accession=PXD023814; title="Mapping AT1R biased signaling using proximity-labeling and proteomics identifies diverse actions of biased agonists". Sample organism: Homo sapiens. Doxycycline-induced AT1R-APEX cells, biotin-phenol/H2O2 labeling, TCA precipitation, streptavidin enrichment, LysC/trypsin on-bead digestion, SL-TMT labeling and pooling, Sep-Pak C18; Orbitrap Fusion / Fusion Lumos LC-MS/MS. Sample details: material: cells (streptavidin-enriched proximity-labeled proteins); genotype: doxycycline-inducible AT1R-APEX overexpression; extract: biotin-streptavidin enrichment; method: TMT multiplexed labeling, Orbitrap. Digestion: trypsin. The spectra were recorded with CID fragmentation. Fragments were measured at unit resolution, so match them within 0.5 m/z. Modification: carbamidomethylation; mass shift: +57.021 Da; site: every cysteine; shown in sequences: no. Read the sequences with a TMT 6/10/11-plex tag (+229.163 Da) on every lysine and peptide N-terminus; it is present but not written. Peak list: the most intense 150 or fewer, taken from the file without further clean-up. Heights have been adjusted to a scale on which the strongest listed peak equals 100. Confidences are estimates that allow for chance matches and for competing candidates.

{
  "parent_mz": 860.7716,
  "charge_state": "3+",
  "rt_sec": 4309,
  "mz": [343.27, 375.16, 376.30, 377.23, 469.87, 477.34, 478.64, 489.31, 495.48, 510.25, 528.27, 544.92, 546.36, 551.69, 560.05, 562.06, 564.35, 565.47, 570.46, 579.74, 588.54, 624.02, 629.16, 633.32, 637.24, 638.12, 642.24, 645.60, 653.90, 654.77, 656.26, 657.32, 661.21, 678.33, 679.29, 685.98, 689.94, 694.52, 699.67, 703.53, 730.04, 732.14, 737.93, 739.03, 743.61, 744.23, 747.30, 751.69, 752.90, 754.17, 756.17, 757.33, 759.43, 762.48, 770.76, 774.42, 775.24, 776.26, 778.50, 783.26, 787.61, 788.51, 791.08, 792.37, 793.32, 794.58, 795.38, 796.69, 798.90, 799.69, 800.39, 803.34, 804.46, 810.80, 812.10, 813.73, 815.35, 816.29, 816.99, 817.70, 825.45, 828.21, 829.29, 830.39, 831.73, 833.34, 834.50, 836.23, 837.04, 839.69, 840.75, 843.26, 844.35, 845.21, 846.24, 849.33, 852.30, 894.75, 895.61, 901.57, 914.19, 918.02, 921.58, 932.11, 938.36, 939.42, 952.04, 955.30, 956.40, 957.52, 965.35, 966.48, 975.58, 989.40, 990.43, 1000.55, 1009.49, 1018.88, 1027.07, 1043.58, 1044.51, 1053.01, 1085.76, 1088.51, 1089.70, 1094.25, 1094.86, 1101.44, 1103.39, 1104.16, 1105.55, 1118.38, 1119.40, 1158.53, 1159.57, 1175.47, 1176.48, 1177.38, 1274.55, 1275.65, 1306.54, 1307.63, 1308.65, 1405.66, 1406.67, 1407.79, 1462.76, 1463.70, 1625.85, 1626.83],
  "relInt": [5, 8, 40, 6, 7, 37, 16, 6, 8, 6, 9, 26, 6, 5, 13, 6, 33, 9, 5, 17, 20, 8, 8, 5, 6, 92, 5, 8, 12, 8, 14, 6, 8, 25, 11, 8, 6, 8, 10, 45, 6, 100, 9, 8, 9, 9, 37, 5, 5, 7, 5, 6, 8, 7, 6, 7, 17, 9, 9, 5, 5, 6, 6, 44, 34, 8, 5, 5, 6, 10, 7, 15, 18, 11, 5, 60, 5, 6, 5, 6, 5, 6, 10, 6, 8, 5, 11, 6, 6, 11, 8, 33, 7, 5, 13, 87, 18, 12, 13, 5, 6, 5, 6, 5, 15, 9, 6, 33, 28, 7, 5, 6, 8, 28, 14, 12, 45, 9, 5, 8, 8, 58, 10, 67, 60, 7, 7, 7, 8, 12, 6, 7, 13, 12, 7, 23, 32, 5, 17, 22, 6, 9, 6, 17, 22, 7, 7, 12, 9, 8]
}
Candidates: {"LGAGQFGEVWMGYYNNSTK": "firm, 99%"}
Mods: only the fixed ones | Precursor mass error: +1.8 ppm | Intensity explained: 46% | Bonds covered: 15 of 18 | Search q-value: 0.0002 | Protein match: Tyrosine-protein kinase Lyn (LYN, P07948) | Residues: 253-271 | Protein's organism: Homo sapiens | Precursor neutral mass: 2579.293 Da
Annotated peaks:
- 343.27: b1
- 376.30: y1
- 377.23: y1 isotope
- 477.34: y2
- 510.25: b4-H2O
- 528.27: b4
- 544.92: b9++
- 564.35: y3
- 565.47: y3 isotope
- 638.12: b10++
- 653.90: y9++
- 656.26: b5
- 657.32: b5 isotope
- 661.21: y4-NH3
- 678.33: y4
- 679.29: y4 isotope
- 694.52: b11-H2O++
- 703.53: b11++
- 732.14: b12++
- 747.30: y10++
- 792.37: y5
- 803.34: b6
- 804.46: b13-H2O++
- 813.73: b13++
- 894.75: b14++
- 938.36: y6-NH3
- 939.42: y6-NH3 isotope
- 955.30: y6
- 989.40: b8
- 990.43: b8 isotope
- 1027.07: y15++
- 1088.51: b9
- 1103.39: b18++
- 1118.38: y7
- 1119.40: y18++
- 1158.53: y8-NH3
- 1159.57: y8-NH3 isotope
- 1175.47: y8
- 1274.55: b10
- 1306.54: y9
- 1405.66: b11
- 1462.76: b12
- 1625.85: b13
- 1626.83: b13 isotope